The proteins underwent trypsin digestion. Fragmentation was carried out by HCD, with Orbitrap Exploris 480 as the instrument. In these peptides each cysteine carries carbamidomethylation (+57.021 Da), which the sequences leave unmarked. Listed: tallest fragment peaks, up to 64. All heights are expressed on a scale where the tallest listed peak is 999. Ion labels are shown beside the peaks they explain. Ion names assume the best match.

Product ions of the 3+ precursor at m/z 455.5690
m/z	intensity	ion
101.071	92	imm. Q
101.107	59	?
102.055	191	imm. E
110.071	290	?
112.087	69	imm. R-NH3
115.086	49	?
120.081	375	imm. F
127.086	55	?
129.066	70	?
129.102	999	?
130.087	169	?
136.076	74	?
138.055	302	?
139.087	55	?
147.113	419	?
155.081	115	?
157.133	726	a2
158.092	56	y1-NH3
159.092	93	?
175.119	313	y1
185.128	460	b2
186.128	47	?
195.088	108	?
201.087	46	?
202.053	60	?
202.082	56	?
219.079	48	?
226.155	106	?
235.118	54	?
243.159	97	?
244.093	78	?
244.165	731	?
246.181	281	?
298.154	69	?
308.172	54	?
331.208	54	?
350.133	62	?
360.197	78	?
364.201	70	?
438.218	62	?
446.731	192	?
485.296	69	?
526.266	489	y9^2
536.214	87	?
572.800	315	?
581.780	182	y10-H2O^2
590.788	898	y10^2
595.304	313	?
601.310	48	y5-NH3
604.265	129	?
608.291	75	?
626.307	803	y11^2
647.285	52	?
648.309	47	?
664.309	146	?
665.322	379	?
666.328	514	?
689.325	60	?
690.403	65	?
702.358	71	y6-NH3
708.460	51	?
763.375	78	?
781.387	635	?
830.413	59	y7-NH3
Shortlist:
1. LAEGFQTETGRR, probability 90%
PTMs: none
Formula: C57H93N19O20
Explained intensity: 37%
Cleavages seen: 4 of 11
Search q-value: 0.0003
Neutral mass: 1363.685 Da